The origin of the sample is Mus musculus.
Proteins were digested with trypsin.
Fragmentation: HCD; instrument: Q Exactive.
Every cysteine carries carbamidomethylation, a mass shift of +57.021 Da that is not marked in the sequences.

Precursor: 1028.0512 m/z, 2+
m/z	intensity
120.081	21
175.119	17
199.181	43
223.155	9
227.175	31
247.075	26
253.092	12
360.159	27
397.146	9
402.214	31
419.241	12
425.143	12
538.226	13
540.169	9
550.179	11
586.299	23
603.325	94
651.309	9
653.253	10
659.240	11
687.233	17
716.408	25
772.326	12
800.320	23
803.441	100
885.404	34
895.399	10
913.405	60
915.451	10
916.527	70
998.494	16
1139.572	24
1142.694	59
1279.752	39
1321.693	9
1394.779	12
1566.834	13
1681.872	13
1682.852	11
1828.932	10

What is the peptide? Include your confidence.
LLFDGDDHILISIPSPFR - near certain

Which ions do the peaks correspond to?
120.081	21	imm. F
175.119	17	y1
199.181	43	a2
223.155	9	n/a
227.175	31	b2
247.075	26	n/a
253.092	12	internal DH
360.159	27	n/a
397.146	9	n/a
402.214	31	y3-NH3
419.241	12	y3
425.143	12	internal GDDH
538.226	13	n/a
540.169	9	n/a
550.179	11	n/a
586.299	23	y5-NH3
603.325	94	y5
651.309	9	n/a
653.253	10	n/a
659.240	11	n/a
687.233	17	n/a
716.408	25	y6
772.326	12	n/a
800.320	23	n/a
803.441	100	y7
885.404	34	a8
895.399	10	b8-H2O
913.405	60	b8
915.451	10	n/a
916.527	70	y8
998.494	16	n/a
1139.572	24	b10
1142.694	59	y10
1279.752	39	y11
1321.693	9	n/a
1394.779	12	y12
1566.834	13	y14
1681.872	13	n/a
1682.852	11	n/a
1828.932	10	y16

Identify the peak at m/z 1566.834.
At m/z 1566.834: y14, corresponding to the last 14 residues (GDDHILISIPSPFR), charge 1+.